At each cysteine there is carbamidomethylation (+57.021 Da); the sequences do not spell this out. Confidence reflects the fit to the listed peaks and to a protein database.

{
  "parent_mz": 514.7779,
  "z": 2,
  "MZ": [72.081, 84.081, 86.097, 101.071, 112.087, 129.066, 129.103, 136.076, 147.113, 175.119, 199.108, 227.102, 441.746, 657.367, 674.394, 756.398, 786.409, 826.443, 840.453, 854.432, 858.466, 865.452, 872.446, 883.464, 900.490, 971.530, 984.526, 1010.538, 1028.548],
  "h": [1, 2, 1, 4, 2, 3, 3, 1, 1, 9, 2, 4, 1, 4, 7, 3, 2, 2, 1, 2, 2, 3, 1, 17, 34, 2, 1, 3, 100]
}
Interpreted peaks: 1028.548 precursor, 900.490 y7, 883.464 y7-NH3, 175.119 y1, 674.394 y5, 657.367 y5-NH3, 101.071 a2, 129.066 b2, 971.530 y8, 786.409 y6-NH3, 854.432 b8, 112.087 imm(R-NH3), 826.443 a8, 86.097 imm(L/I), 441.746 y7-H2O++
Matches:
1. GAPETIRER [99%]
Modifications: none; Calculated mass: 1027.5411 Da; Error: +0.2 ppm; Matched intensity: 87%; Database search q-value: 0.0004; Source protein: Endoplasmic reticulum transmembrane helix translocase (SPF1, P39986); Residues whose order the peaks leave open: P3-E4, T5-E8

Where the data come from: Species in the dataset: Chlamydomonas reinhardtii and Saccharomyces cerevisiae. Sample details: material: cell lysate; medium: full medium with 2% glucose; extract: GFP-Trap co-immunoprecipitation, on-bead tryptic digest. Protease used: trypsin. Mass spectrometer used: Q Exactive HF. Charge deconvolution was applied to those fragments whose charge was readable.